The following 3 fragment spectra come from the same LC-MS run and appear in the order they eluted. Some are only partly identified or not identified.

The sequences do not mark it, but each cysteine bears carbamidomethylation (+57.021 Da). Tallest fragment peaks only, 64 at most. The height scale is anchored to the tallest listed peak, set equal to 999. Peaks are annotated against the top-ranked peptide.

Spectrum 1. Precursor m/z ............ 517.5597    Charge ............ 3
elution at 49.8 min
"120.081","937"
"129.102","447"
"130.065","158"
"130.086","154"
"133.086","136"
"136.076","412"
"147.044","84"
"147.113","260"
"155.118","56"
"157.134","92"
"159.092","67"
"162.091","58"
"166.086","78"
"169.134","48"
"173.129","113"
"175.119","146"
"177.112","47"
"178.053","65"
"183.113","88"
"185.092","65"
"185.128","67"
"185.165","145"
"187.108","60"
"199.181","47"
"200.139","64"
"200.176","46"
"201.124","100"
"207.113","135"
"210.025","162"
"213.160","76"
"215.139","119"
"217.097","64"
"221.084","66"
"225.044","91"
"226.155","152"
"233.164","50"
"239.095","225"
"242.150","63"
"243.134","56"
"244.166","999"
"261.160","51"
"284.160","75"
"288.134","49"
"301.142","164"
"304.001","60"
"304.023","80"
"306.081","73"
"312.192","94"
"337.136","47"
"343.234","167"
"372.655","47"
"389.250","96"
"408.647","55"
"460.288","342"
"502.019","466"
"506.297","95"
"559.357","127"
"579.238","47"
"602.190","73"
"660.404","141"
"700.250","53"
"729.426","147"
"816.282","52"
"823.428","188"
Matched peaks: none
Best candidate: unidentified

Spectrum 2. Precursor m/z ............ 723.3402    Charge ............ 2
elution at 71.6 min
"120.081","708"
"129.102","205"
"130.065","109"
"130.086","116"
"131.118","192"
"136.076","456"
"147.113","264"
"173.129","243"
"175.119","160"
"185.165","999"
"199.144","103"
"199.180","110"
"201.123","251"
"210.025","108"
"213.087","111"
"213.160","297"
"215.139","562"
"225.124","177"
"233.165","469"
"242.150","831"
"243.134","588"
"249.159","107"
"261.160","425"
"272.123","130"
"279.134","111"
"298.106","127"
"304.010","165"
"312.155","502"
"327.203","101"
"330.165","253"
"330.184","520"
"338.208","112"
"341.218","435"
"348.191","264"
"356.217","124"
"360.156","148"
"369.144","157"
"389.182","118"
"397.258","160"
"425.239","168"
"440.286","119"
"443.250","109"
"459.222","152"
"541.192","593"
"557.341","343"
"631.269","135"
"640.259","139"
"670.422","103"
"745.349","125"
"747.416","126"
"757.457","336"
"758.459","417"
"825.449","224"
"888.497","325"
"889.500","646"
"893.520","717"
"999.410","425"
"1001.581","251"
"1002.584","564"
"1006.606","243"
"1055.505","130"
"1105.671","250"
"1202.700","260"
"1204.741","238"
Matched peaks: none
Best candidate: none found
A peptide near this m/z would explain some peaks: IESILMSLPLTAR [z=2] - y1 175.119, b2 243.134, b3 330.165, b4 443.250, y5 557.341, y6 670.422, y7 757.457, y8 888.497, y9 1001.581

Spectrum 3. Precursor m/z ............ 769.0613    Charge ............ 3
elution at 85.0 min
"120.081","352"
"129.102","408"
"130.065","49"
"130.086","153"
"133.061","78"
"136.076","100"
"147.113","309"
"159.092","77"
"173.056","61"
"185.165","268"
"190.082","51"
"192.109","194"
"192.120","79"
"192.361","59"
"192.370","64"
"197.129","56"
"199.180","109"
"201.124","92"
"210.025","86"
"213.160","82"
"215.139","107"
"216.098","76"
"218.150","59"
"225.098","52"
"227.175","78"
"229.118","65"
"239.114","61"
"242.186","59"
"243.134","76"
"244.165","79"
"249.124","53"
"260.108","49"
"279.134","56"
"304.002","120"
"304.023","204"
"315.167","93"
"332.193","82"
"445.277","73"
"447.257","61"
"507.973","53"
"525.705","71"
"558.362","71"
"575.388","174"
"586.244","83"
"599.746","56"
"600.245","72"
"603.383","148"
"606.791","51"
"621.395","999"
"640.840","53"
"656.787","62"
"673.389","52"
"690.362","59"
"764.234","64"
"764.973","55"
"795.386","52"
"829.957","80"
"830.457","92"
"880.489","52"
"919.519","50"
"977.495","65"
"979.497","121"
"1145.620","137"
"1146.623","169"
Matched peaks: none
Best candidate: not identified

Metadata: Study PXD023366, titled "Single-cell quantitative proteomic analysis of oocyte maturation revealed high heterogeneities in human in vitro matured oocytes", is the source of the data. Sample source (organism): Homo sapiens. Single-cell label-free proteomics compared human oocytes at the germinal vesicle (immature) stage with metaphase II oocytes matured in vitro or in vivo, to describe protein changes during maturation and heterogeneity of in vitro matured oocytes. Several oocytes were often taken from the same donor. Recorded for this sample: material: oocyte (single cell); time: metaphase II; treatment: in vivo maturation. The digestion used trypsin. Instrument used: Q Exactive HF. Fragmentation used: HCD.